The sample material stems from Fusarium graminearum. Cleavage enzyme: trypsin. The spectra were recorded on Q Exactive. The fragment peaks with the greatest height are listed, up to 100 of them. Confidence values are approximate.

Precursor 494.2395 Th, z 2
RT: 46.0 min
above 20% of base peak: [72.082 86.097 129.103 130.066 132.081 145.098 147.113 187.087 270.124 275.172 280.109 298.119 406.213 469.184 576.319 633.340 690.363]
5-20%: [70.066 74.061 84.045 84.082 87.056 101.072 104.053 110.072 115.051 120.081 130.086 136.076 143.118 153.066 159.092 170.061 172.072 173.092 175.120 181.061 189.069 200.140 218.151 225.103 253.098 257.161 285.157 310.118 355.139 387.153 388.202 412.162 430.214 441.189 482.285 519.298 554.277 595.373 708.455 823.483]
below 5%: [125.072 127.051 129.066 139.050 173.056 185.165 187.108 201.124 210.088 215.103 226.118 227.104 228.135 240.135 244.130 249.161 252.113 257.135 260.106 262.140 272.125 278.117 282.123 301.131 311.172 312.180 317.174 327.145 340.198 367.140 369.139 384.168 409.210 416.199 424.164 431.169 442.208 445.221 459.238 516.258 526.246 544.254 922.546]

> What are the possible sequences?
- (-17.03)-QWGGGIMGAK (99%)

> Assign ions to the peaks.
147.113 [y1], 218.151 [y2], 275.172 [y3], 406.213 [y4], 519.298 [y5], 576.319 [y6], 633.340 [y7], 317.174 [y7++], 690.363 [y8], 298.119 [b2], 355.139 [b3], 412.162 [b4], 469.184 [b5], 129.103 [y1-H2O], 130.086 [y1-NH3], 200.140 [y2-H2O], 201.124 [y2-NH3], 257.161 [y3-H2O], 388.202 [y4-H2O], 430.214 [y9-NH3++], 280.109 [b2-H2O], 84.045 [a1], 270.124 [a2], 327.145 [a3], 384.168 [a4], 441.189 [a5], 87.056 [GG-CO internal], 115.051 [GG internal], 129.066 [GA internal], 172.072 [GGG internal], 189.069 [MG internal], 228.135 [GGI internal], 260.106 [MGA internal], 285.157 [GGGI internal], 301.131 [WGG internal], 84.082 [imm K-NH3], 86.097 [imm L/I], 101.072 [imm Q], 104.053 [imm M], 159.092 [imm W]

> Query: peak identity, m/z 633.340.
m/z 633.340 is due to y7, that is, the last 7 residues (GGIMGAK), charge 1+.

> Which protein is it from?
60S ribosomal protein L8 (FUG_LOCUS660, A0A2H3FLG9, Gibberella zeae), residues 235 to 244.

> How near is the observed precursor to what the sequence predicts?
The computed m/z is 494.2395; the error is therefore +0.1 ppm.

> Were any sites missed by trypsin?
No site was missed.